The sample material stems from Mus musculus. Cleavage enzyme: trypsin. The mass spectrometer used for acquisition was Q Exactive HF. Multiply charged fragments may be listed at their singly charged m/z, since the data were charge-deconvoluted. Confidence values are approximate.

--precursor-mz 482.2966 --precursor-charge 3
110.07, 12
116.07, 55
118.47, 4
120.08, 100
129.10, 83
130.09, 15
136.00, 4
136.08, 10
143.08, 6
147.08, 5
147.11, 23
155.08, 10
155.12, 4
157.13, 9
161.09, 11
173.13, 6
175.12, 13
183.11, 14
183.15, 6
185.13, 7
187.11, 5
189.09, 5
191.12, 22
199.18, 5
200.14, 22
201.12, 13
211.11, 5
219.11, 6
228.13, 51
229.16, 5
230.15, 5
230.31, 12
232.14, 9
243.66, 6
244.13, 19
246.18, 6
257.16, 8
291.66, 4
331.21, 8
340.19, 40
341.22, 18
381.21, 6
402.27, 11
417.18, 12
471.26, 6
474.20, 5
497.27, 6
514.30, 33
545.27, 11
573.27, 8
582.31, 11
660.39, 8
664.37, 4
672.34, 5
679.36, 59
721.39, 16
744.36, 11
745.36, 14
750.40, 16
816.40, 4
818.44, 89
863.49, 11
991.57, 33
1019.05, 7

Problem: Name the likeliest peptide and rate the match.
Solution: LNILKLAPGGHVGR - almost certain

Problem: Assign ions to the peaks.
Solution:
imm(H): 110.07
y1: 175.12
a2: 200.14
b2-NH3: 211.11
b2: 228.13
y2: 232.14
y6^2: 291.66
y3: 331.21
y7^2: 340.19
b3: 341.22
y6: 582.31
y7: 679.36
y8: 750.40
y9: 863.49

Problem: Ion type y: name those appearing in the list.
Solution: y1, y2, y3, y6, y7, y8 and y9.

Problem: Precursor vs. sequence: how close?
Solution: Theoretical m/z = 482.2964, thus error = +0.4 ppm.

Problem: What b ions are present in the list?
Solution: b2 and b3.

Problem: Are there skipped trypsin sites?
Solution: Yes, 1; the enzyme did not cut after K5.